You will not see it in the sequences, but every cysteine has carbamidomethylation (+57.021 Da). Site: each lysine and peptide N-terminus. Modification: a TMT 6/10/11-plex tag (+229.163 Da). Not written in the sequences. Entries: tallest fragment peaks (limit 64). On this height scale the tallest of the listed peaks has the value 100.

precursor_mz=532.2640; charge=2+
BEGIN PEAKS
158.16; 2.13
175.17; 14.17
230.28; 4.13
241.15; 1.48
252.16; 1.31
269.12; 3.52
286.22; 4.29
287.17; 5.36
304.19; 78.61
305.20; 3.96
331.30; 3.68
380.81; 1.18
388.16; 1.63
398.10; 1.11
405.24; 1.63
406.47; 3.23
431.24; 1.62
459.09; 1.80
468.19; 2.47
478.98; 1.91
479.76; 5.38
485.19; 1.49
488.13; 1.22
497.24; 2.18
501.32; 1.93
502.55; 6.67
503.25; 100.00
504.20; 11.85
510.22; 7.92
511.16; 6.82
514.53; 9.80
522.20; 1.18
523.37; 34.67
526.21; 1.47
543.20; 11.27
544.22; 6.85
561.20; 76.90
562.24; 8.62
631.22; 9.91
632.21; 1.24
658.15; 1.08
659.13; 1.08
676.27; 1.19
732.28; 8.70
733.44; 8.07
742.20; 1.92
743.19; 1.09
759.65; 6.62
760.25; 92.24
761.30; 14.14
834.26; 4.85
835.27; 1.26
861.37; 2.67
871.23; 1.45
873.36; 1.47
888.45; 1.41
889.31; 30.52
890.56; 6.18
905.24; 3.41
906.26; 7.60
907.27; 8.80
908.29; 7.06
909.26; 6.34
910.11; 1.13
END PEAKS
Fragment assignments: 158.16 y1-NH3+ | 175.17 y1+ | 286.22 y2-H2O+ | 287.17 y2-NH3+ | 304.19 y2+ | 331.30 b1+ | 503.25 b3+ | 504.20 b3+ M+1 | 523.37 precursor-H2O++ | 543.20 y4-H2O+ | 561.20 y4+ | 562.24 y4+ M+1 | 631.22 b4+ | 632.21 b4+ M+1 | 732.28 a5+ | 760.25 b5+ | 761.30 b5+ M+1 | 861.37 a6+ | 889.31 b6+
Match: TGDQEER 99%
Calculated mass: 1062.5145 Da | Explained intensity: 77% | Bonds covered: 5 of 6

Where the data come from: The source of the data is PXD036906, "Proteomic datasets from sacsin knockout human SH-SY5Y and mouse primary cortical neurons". In terms of species, the sample is from Mus musculus. Proteins were subjected to digestion with trypsin. How were the ions fragmented? By CID. Expect fragment mass errors of up to 0.5 m/z.